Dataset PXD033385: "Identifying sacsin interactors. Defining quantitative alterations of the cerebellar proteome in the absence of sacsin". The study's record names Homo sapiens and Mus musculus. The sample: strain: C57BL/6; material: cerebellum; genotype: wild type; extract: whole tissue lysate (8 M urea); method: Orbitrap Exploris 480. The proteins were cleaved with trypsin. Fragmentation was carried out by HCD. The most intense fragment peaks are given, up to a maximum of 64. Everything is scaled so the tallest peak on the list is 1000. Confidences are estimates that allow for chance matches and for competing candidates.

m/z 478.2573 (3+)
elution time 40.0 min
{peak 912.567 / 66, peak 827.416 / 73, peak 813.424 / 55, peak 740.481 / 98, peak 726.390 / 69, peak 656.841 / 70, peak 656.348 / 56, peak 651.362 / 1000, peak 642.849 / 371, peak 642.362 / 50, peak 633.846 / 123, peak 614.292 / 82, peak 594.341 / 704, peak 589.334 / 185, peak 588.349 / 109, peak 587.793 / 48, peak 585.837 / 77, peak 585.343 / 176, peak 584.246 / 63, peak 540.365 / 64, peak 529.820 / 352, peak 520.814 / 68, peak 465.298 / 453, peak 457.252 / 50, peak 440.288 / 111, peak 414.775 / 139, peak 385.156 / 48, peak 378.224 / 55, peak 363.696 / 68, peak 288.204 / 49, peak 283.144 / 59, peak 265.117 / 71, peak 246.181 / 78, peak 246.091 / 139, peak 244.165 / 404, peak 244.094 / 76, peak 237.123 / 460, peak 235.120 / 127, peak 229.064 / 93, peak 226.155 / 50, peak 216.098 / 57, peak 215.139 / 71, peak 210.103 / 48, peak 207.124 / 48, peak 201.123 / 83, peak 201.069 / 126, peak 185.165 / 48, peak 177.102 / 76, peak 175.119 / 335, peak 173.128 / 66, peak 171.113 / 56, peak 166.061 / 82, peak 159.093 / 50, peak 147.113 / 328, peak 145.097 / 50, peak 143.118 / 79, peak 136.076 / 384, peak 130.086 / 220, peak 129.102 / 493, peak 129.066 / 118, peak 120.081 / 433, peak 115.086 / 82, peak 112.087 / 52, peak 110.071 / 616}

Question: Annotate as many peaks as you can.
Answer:
mz,ion
175.12,y1 +R
414.78,y7^2
465.30,y8^2 +T
529.82,y9^2 +E
594.34,y10^2 +E
651.36,y11^2 +N
246.09,b2 +MN
540.37,y4-NH3
740.48,y6-NH3
912.57,y8-NH3
520.81,y9-H2O^2
642.36,y11-H2O^2
642.85,y11-NH3^2
229.06,b2-NH3
112.09,R-NH3 immonium

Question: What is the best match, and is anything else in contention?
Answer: MNEETASLLLRR [almost certain]